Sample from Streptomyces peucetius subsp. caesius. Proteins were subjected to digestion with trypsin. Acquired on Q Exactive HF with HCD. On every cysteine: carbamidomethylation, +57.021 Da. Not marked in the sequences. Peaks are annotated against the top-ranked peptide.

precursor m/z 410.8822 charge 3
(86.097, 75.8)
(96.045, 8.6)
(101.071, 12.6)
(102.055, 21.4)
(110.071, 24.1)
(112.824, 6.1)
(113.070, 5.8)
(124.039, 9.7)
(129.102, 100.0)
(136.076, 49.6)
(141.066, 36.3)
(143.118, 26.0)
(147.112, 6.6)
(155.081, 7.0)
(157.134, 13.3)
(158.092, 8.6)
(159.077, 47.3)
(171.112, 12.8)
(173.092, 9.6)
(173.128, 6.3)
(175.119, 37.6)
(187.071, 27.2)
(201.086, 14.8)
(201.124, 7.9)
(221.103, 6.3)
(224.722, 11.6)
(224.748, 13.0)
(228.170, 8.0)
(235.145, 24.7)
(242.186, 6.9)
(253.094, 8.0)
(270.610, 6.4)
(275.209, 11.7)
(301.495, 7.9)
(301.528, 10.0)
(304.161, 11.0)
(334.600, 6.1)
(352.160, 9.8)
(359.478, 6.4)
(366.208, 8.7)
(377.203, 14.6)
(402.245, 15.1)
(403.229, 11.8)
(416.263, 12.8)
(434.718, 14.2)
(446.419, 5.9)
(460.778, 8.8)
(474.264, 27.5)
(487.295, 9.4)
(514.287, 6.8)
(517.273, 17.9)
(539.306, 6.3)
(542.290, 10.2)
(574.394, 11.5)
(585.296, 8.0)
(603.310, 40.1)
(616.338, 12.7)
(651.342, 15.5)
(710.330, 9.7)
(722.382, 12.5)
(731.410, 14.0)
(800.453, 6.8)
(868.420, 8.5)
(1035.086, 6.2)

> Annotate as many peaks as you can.
175.119 is y1 +R, 304.161 is y2 +E, 403.229 is y3 +V, 474.264 is y4 +A, 603.310 is y5 +E, 731.410 is y6 +K, 366.208 is y6^2+, 187.071 is b2 +GE, 158.092 is y1-NH3, 585.296 is y5-H2O, 159.077 is a2, 86.097 is Imm-L/I, 102.055 is Imm-E

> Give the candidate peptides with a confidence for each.
- GEEALKEAVER [confident, 99%]

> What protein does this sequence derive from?
SDR family oxidoreductase (OGH68_05385, A0ABY6I1U5), residues 48 to 58.

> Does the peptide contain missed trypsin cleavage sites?
Yes; the enzyme missed 1, after K6.

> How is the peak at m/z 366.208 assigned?
The ion y6^2+ accounts for m/z 366.208: the last 6 residues (KEAVER), charge 2+.